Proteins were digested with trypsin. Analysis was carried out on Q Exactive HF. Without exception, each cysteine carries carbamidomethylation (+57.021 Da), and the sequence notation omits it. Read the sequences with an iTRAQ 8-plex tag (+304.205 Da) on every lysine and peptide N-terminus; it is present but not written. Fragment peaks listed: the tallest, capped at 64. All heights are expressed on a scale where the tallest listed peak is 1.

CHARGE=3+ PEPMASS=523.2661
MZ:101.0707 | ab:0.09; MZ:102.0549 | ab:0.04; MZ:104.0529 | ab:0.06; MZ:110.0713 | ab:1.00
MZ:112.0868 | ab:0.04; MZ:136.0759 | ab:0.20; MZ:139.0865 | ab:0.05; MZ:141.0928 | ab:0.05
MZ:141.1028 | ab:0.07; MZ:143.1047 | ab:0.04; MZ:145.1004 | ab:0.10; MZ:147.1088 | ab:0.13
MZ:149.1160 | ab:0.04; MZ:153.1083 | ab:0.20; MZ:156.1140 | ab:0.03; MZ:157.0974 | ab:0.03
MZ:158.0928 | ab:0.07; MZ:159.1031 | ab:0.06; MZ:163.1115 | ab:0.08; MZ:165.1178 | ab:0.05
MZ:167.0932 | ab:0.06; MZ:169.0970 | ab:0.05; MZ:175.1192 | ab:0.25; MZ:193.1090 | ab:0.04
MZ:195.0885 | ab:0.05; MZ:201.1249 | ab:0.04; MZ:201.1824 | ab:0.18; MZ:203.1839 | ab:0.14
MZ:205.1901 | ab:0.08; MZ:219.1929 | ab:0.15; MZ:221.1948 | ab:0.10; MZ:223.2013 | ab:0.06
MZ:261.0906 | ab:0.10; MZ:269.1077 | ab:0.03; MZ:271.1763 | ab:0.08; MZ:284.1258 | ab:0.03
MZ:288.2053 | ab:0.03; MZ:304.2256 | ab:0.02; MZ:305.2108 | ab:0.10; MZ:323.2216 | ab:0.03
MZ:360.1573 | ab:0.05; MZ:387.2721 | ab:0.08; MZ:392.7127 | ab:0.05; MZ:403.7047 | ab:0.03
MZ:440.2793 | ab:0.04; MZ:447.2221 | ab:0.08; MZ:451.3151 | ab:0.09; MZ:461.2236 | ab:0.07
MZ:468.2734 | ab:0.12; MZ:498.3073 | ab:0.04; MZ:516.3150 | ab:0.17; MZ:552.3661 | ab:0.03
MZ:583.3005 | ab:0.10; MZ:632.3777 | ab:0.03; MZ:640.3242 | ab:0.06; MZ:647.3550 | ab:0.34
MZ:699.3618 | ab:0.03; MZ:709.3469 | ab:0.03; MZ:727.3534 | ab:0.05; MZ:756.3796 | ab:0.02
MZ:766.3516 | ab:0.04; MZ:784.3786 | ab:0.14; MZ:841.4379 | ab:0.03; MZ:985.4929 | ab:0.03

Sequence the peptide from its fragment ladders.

With m/z 523.2661 and charge 3+, the precursor has a neutral mass of 1566.776 Da.

Series: y; read from: C-terminus; start: water plus a proton (19.018):
y1 175.1192: +156.1014 = R
y2 288.2053: +113.0861 = L/I
y3 387.2721: +99.0668 = V
y4 516.3150: +129.0429 = E
y5 647.3550: +131.0400 = M
y7 841.4379: +194.0829 = a gap that fits G + H (order open)
y9 985.4929: +144.0550 = a gap that fits G + S (order open)
MH+ - last y ion: 582.29 = a gap that fits D + Y, or M + M(+15.99), after taking off the terminal +304.21 (order open)

b ladder (N-terminus first), start = proton (1.007):
b1 468.2734: +467.2661 = Y with the terminal +304.21
b2 583.3005: +115.0271 = D
b3 640.3242: +57.0237 = G
b4 727.3534: +87.0292 = S
b5 784.3786: +57.0252 = G

Joining the ladders at b 784.3786 and y 647.3550: 137.06 = H

The spectrum matches YDGSGHMEVLR, whose calculated mass is 1566.777 Da. The steps do not tell L from I, so the letters chosen there are not shown by the ladders.

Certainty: confident
Annotation: imm. H 110.0713 | y5 647.3550 | y1 175.1192 | imm. Y 136.0759 | y4 516.3150 | b5 784.3786 | b1 468.2734 | internal-ME 261.0906 | whole tag 305.2108 | b2 583.3005 | y2-NH3 271.1763 | y3 387.2721 | y1-NH3 158.0928 | b6²⁺ 461.2236 | imm. M 104.0529 | internal-GH-CO 167.0932 | b3 640.3242 | internal-MEV 360.1573 | b4 727.3534 | y6²⁺ 392.7127 | internal-GH 195.0885 | imm. E 102.0549 | a1 440.2793 | y4-H2O 498.3073 | imm. R-NH3 112.0868 | y7 841.4379 | y2 288.2053 | y9 985.4929 | b4-H2O 709.3469 | a4 699.3618 | internal-HM 269.1077 | a5 756.3796